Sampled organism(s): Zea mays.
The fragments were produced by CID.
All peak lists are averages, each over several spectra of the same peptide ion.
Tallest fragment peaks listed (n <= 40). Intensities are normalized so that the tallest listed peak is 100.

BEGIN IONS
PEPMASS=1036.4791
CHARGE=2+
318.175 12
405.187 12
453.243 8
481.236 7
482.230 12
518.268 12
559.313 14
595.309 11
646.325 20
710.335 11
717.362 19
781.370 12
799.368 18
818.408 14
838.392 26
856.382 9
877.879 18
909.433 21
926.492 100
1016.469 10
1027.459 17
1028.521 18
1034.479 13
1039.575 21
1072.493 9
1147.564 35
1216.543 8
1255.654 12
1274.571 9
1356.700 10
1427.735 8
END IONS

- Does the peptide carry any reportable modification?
  Negative.

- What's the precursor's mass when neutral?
  2070.944 Da; that is (m/z − 1.00728) times 2.

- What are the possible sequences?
  FGLYGGGFGGSYAGADLSGYR (prob. 99%)

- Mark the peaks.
  - 318.175: b3
- 453.243: a4
- 481.236: b4
- 482.230: y4
- 595.309: y5
- 710.335: y6
- 781.370: y7
- 799.368: b8
- 838.392: y8
- 856.382: b9
- 877.879: y18^2
- 909.433: y9
- 1027.459: precursor-H2O^2
- 1072.493: y10
- 1216.543: y12

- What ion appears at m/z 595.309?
  What appears at m/z 595.309 is y5, namely the last 5 residues (LSGYR), charge 1+.